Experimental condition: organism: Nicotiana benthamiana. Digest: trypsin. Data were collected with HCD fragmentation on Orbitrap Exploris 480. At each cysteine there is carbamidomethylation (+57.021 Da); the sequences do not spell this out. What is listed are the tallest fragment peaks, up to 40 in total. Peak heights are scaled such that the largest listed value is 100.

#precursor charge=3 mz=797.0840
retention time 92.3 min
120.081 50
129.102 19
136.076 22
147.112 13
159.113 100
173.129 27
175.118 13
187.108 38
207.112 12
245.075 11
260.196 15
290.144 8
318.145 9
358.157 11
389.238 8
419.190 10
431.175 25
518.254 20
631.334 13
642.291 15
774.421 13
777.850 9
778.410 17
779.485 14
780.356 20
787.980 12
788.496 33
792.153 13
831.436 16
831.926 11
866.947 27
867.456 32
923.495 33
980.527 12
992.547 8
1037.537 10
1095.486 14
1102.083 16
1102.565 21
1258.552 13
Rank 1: SVEDILANGNRLDFAGTQVEIK
Match probability: 99%
Could also be: -
Calculated mass: 2388.2285 Da; Mass error: +0.7 ppm; Bond coverage: 11 of 21; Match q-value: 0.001
Assignments:
* 120.081 = imm(F)
* 129.102 = y1-18
* 147.112 = y1
* 159.113 = a2
* 187.108 = b2
* 245.075 = int. ED
* 260.196 = y2
* 358.157 = int. EDI
* 389.238 = y3
* 431.175 = b4
* 774.421 = y7
* 831.436 = y15^2+
* 866.947 = y16^2+
* 867.456 = y16^2+ M+1
* 923.495 = y17^2+
* 992.547 = y9
* 1037.537 = y19^2+
* 1102.083 = y20^2+